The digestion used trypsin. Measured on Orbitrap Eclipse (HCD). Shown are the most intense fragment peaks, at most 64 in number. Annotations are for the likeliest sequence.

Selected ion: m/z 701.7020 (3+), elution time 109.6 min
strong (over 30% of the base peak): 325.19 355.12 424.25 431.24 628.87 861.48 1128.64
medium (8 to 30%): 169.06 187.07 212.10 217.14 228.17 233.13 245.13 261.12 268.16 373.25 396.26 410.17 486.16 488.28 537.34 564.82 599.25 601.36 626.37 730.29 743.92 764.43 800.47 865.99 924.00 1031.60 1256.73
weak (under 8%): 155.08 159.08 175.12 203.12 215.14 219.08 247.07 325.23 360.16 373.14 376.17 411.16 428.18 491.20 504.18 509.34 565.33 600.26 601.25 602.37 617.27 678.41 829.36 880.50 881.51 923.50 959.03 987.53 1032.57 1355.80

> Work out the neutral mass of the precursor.
The calculation (m/z − 1.00728) × 3 returns 2102.084 Da.

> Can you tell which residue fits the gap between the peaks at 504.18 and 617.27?
The gap comes to 113.09. The residue that fits is leucine or isoleucine (L/I), residue mass 113.08.

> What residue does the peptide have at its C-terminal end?
R, arginine.

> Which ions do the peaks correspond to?
175.12 -> y1 | 373.25 -> y3 | 488.28 -> y4 | 601.36 -> y5 | 764.43 -> y6 | 861.48 -> y7 | 431.24 -> y7++ | 1031.60 -> y9 | 1128.64 -> y10 | 564.82 -> y10++ | 1256.73 -> y11 | 628.87 -> y11++ | 1355.80 -> y12 | 678.41 -> y12++ | 743.92 -> y13++ | 800.47 -> y14++ | 865.99 -> y15++ | 923.50 -> y16++ | 959.03 -> y17++ | 987.53 -> y18++ | 187.07 -> b2 | 373.14 -> b4 | 504.18 -> b5 | 617.27 -> b6 | 169.06 -> b2-H2O | 355.12 -> b4-H2O | 486.16 -> b5-H2O | 599.25 -> b6-H2O | 730.29 -> b7-H2O | 829.36 -> b8-H2O | 159.08 -> a2 | 155.08 -> internal PG | 217.14 -> internal ML-CO | 219.08 -> internal DM-CO | 228.17 -> internal VK | 233.13 -> internal PY-CO | 245.13 -> internal ML | 247.07 -> internal DM | 261.12 -> internal PY | 268.16 -> internal PGL | 360.16 -> internal DML | 376.17 -> internal MLM | 396.26 -> internal KPGL | 491.20 -> internal DMLM | 924.00 -> y16++ M+1

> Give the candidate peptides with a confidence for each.
EGADMLMVKPGLPYLDVVR, high

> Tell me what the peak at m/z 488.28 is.
The ion y4 gives the peak at m/z 488.28; it corresponds to the last 4 residues (DVVR), charge 1+.

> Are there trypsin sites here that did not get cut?
The peptide contains none.

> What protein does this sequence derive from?
Delta-aminolevulinic acid dehydratase (Alad, G3HHZ9), residues 244 to 262.